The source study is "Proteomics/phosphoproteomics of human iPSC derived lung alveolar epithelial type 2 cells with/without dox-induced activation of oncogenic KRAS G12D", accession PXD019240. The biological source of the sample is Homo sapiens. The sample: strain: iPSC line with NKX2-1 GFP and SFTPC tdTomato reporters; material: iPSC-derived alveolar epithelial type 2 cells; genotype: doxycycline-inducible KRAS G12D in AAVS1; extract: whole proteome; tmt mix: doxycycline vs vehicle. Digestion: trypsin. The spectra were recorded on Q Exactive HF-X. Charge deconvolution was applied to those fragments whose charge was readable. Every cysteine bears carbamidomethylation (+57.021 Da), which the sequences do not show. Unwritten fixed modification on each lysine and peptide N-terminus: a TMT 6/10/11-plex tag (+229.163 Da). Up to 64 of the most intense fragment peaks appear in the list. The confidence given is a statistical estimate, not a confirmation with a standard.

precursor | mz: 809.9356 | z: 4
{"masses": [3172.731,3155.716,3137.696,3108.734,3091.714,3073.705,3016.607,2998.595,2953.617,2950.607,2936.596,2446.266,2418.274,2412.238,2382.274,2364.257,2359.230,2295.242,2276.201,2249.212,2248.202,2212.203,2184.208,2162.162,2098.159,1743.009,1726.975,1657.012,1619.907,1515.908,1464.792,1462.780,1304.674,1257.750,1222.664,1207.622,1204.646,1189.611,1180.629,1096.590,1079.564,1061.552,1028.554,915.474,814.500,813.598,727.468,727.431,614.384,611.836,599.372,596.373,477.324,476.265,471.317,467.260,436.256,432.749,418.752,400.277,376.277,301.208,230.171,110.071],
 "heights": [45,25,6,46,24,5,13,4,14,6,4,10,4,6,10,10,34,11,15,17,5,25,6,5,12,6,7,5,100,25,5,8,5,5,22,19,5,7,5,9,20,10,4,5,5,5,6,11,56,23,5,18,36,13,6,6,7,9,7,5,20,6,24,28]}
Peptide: KLLEGEESRLESGM[Oxidation]QNM[Oxidation]SIHTK
Match probability: 90%
Molecular formula: C128[13C]12H237N34[15N]3O45S2
Taxon: Homo sapiens
Precursor neutral mass: 3235.713 Da
Residues the ladder does not order: K1-L3, E4-E7, S8-E11, S12-Q15
Peak labels: y3 (614.38), y2 (477.32), b17-CH4SO (2359.23), imm. H (110.07), b16-CH4SO (2212.20), tag ion (230.17), y1 (376.28), y3-H2O (596.37), b16 (2276.20), b15-CH4SO (2098.16), b18-CH4SO (2446.27), y4 (727.47), b11 (1743.01), b3 (813.60), b15 (2162.16), y5 (814.50), b7 (1257.75), a16 (2248.20)